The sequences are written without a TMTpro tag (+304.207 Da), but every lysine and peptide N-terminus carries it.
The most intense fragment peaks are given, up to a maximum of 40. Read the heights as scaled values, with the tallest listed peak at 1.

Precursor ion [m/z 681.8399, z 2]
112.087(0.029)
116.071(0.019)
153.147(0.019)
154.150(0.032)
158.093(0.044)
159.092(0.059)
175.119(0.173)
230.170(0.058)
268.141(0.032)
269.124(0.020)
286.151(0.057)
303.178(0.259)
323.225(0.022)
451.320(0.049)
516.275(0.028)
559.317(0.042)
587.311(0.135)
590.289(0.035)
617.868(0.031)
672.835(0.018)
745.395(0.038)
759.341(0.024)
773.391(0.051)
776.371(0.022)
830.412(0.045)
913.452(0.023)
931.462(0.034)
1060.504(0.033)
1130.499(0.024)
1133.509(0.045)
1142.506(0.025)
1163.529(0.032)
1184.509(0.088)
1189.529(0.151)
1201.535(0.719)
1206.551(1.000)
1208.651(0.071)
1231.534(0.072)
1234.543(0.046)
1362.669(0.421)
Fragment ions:
1362.669 parent
303.178 y2
175.119 y1
587.311 b4
159.092 imm. W
286.151 y2-NH3
773.391 b5
830.412 b6
158.093 y1-NH3
559.317 a4
745.395 a5
590.289 y5
931.462 b7
1060.504 b8
112.087 imm. R-NH3
516.275 b3
759.341 y6-NH3
913.452 b7-H2O
776.371 y6
672.835 parent-H2O 2+
Proposed peptides:
#1 D(-h2o)GGAWGTEQR: 85%
#2 other: 15%
PTMs: dehydration on D1
Chemical formula: C52[13C]7H88N16[15N]2O19
Matched intensity: 38%
Cleavages seen: 7 of 9
Protein: Galectin-1 (LGALS1, P09382)
Position in protein: 65-74
Taxon: Homo sapiens
Precursor neutral mass: 1361.665 Da
Order not shown by the fragments: D1-G3

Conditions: The specimen is from Homo sapiens. The peptides result from digestion with trypsin. Measurements were performed with Q Exactive HF-X as the instrument. Where isotope peaks gave a fragment's charge, it was converted to its singly charged m/z.